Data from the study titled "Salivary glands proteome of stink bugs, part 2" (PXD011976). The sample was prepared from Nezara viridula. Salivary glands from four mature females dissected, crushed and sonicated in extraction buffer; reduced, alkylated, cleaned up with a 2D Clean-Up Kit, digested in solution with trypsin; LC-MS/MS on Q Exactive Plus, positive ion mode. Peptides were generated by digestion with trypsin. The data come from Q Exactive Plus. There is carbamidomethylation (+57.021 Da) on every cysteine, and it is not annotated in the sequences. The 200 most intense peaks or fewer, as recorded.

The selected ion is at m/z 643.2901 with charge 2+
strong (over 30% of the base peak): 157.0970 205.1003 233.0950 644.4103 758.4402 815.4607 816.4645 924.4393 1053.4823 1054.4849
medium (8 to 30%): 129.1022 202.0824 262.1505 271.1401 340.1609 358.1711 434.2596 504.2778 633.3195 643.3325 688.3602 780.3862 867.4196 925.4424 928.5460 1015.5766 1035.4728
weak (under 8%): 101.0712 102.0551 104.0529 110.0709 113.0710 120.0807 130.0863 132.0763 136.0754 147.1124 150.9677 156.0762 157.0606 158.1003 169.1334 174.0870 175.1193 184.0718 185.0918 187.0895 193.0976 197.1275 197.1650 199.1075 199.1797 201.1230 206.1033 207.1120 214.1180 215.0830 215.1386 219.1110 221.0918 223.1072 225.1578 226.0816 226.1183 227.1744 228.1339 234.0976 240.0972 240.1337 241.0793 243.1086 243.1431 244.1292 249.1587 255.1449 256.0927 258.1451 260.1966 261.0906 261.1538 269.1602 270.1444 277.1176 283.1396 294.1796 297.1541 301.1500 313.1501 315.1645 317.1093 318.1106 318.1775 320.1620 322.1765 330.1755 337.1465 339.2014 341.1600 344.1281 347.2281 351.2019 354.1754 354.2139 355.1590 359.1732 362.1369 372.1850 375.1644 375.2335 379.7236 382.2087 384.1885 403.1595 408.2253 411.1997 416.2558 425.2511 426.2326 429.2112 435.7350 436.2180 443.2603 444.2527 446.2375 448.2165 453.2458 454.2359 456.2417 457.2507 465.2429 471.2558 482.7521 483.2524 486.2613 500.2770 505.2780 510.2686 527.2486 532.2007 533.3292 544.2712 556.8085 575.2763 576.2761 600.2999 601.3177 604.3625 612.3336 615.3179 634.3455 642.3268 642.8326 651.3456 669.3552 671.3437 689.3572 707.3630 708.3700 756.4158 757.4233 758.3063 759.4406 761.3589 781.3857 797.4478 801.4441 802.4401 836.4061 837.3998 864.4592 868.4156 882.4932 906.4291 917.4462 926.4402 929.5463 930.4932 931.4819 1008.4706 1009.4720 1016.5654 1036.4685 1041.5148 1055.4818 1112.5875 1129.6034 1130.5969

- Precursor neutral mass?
  By the relation M = (m/z − 1.00728) × 2, M is 1284.566 Da.

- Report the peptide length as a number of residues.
  It contains 11 residues.

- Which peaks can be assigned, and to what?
  E immonium 102.0551; M immonium 104.0529; F immonium 120.0807; y1+ 175.1193; a2+ 205.1003; a2+ 13C 206.1033; b2-H2O+ 215.0830; b2+ 233.0950; b2+ 13C 234.0976; y2+ 262.1505; MEG internal 318.1106; b3-H2O+ 344.1281; b3+ 362.1369; y3+ 375.2335; y4-H2O+ 486.2613; y4+ 504.2778; y4+ 13C 505.2780; y9++ 527.2486; y5+ 633.3195; y6+ 780.3862; y6+ 13C 781.3857; y7+ 867.4196; y7+ 13C 868.4156; y8-H2O+ 906.4291; y8+ 924.4393; y8+ 13C 925.4424; y8+ 13C2 926.4402; y9-H2O+ 1035.4728; y9-H2O+ 13C 1036.4685; y9+ 1053.4823; y9+ 13C 1054.4849; y9+ 13C2 1055.4818

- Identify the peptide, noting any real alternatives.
  1) TMEGSFEEISR | very strong
Apparently also in the isolation window: GVNSIGPGAVSSLK/2 at m/z 643.36, with y1+ 147.1124; b2+ 157.0970; y2+ 260.1966; b3+ 271.1401; y3+ 347.2281; b4+ 358.1711; y4+ 434.2596; b5+ 471.2558; y5+ 533.3292; y6+ 604.3625; y8+ 758.4402; y9+ 815.4607; y10+ 928.5460; y11+ 1015.5766